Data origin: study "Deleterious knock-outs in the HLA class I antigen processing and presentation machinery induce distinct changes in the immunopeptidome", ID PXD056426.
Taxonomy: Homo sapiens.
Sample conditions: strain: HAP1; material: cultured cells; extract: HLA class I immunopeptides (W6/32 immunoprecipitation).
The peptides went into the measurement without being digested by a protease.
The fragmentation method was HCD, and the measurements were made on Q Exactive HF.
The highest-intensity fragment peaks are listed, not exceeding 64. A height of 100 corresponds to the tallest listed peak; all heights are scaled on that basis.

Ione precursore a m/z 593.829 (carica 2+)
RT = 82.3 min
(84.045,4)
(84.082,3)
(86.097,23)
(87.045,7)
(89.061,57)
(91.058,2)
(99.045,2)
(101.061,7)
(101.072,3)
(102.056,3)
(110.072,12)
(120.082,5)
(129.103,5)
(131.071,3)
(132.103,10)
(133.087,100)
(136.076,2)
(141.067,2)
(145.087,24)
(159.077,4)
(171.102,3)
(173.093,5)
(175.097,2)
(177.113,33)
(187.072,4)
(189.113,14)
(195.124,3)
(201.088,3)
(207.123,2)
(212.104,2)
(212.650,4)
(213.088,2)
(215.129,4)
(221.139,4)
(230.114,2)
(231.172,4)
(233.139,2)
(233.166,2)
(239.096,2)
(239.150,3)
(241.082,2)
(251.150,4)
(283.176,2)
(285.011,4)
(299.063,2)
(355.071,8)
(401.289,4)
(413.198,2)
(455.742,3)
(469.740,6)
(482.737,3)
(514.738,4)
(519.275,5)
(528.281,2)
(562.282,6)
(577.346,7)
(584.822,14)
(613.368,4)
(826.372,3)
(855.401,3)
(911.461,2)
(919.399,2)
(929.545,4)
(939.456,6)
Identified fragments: {"y1 +L": 132.10, "y2 +V": 231.17, "y8": 929.55, "b9 2+": 528.28, "b2-NH3": 241.08, "b7-NH3": 826.37, "b7-H2O 2+": 413.20, "b8-NH3": 939.46, "b8-H2O 2+": 469.74, "b9-H2O 2+": 519.28, "a1": 101.07, "a2": 230.11, "parent-H2O 2+": 584.82, "immonium E-H2O": 84.05, "immonium L/I": 86.10, "immonium E": 102.06}
Peptide matches: {"QEDNLRSLVL": "highly likely"}
Chemical formula: C50H87N15O18
Calculated mass: 1185.6354 Da
Intensity explained: 19%
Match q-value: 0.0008